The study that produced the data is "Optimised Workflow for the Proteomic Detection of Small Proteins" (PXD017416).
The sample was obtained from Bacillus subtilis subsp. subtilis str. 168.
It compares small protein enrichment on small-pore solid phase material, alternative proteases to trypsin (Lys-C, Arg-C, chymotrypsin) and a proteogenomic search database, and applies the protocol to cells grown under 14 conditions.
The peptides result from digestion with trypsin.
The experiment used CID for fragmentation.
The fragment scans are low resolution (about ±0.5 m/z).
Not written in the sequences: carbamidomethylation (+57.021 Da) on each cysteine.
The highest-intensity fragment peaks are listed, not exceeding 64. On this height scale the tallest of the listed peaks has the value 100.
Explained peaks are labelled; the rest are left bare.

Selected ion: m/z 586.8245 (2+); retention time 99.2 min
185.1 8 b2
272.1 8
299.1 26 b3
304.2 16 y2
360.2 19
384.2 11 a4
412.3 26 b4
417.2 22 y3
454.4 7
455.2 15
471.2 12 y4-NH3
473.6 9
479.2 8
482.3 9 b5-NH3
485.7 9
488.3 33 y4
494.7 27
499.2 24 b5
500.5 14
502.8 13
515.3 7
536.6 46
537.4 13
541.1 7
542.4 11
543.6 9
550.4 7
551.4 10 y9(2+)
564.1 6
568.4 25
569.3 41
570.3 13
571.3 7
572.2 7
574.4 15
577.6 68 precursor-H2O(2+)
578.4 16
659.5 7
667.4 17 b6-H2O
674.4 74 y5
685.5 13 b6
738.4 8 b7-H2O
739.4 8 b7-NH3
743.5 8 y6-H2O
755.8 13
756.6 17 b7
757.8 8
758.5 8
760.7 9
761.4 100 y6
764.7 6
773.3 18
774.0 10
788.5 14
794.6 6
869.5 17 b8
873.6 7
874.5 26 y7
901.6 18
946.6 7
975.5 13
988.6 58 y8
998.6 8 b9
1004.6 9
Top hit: AINLSWALER
ID confidence: 0.99
Theoretical neutral mass: 1171.6350 Da
Precursor mass error: -0.4 ppm
Matched intensity: 55%
From protein: Methylthioribose-1-phosphate isomerase (mtnA, O31662)
Residues: 97-106
Organism: Bacillus subtilis